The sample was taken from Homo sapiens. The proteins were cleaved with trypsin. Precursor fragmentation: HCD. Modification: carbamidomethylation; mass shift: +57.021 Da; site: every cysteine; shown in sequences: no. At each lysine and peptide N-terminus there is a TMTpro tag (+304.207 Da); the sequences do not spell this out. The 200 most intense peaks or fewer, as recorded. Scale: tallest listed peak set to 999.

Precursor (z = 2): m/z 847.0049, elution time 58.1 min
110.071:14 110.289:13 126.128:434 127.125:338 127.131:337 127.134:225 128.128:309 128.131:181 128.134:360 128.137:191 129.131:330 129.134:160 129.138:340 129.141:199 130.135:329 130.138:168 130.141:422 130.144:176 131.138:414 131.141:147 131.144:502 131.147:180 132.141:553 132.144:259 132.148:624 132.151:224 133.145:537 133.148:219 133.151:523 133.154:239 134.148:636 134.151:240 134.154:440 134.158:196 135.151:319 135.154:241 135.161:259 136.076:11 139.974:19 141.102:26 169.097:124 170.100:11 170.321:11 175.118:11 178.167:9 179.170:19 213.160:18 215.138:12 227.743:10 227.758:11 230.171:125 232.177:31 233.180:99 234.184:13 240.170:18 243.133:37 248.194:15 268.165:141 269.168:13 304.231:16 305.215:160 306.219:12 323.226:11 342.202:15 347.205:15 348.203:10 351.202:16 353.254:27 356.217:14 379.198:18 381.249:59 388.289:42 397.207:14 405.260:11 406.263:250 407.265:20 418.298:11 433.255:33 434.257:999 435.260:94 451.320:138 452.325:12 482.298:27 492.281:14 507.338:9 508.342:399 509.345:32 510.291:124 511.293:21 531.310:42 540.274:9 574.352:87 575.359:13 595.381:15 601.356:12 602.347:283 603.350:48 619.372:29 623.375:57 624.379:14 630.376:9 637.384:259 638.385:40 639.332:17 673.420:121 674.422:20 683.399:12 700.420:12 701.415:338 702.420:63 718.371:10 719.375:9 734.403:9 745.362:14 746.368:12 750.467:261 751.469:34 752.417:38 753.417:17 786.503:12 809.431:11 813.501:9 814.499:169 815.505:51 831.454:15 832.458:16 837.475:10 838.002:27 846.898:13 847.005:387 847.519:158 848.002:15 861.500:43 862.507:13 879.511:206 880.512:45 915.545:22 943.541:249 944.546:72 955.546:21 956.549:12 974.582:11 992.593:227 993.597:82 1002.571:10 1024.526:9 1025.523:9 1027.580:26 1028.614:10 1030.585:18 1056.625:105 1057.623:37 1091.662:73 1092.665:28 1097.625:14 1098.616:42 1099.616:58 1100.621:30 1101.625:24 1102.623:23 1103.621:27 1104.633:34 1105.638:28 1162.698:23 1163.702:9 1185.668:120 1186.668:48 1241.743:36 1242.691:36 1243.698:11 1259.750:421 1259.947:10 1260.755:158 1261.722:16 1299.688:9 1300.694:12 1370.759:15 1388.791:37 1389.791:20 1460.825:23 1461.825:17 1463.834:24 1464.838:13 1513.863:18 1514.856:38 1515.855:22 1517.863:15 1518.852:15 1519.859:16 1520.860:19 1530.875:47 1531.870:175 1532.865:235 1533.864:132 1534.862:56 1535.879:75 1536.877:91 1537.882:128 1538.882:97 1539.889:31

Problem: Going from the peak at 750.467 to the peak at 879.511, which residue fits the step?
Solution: The match is glutamate (E): gap 129.044, residue mass 129.043.

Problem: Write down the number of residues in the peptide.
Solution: Its length is 10 residues.

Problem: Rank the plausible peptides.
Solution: EPAVLELEGK, very high

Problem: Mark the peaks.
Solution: 451.320 y1, 508.342 y2, 637.384 y3, 750.467 y4, 879.511 y5, 992.593 y6, 1091.662 y7, 1162.698 y8, 1259.750 y9, 630.376 y9²⁺, 434.257 b1, 531.310 b2, 602.347 b3, 701.415 b4, 814.499 b5, 943.541 b6, 1056.625 b7, 1185.668 b8, 1242.691 b9, 619.372 y3-H2O, 861.500 y5-H2O, 974.582 y6-H2O, 1241.743 y9-H2O, 683.399 b4-H2O, 406.263 a1, 574.352 a3, 673.420 a4, 786.503 a5, 915.545 a6, 838.002 p-H2O²⁺, 847.005 p²⁺, 141.102 int PA-CO, 169.097 int PA, 213.160 int VL, 215.138 int LE-CO, 243.133 int LE, 268.165 int PAV, 342.202 int VLE, 356.217 int LEL, 381.249 int PAVL, 510.291 int PAVLE, 623.375 int PAVLEL, 305.215 whole tag, 126.128 tag reporter, 127.125 tag reporter, 127.131 tag reporter, 127.134 tag reporter, 128.128 tag reporter, 128.131 tag reporter, 128.134 tag reporter, 128.137 tag reporter, 129.131 tag reporter, 129.134 tag reporter, 129.138 tag reporter, 129.141 tag reporter, 130.135 tag reporter, 130.138 tag reporter, 130.141 tag reporter, 130.144 tag reporter, 131.138 tag reporter, 131.141 tag reporter, 131.144 tag reporter, 131.147 tag reporter, 132.141 tag reporter, 132.144 tag reporter, 132.148 tag reporter, 132.151 tag reporter, 133.145 tag reporter, 133.148 tag reporter, 133.151 tag reporter, 133.154 tag reporter, 134.148 tag reporter, 134.151 tag reporter, 134.154 tag reporter, 134.158 tag reporter, 135.151 tag reporter, 135.154 tag reporter, 135.161 tag reporter, 170.100 int PA isotope, 269.168 int PAV isotope, 306.219 whole tag isotope, 407.265 a1 isotope, 435.260 b1 isotope, 452.325 y1 isotope, 509.345 y2 isotope, 511.293 int PAVLE isotope, 575.359 a3 isotope, 603.350 b3 isotope, 624.379 int PAVLEL isotope, 638.385 y3 isotope, 674.422 a4 isotope, 702.420 b4 isotope, 751.469 y4 isotope, 815.505 b5 isotope, 862.507 y5-H2O isotope, 880.512 y5 isotope, 944.546 b6 isotope, 993.597 y6 isotope, 1057.623 b7 isotope, 1092.665 y7 isotope, 1163.702 y8 isotope, 1186.668 b8 isotope, 1243.698 b9 isotope, 1260.755 y9 isotope

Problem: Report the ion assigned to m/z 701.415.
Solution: The m/z 701.415 peak is b4, meaning the first 4 residues (EPAV), charge 1+.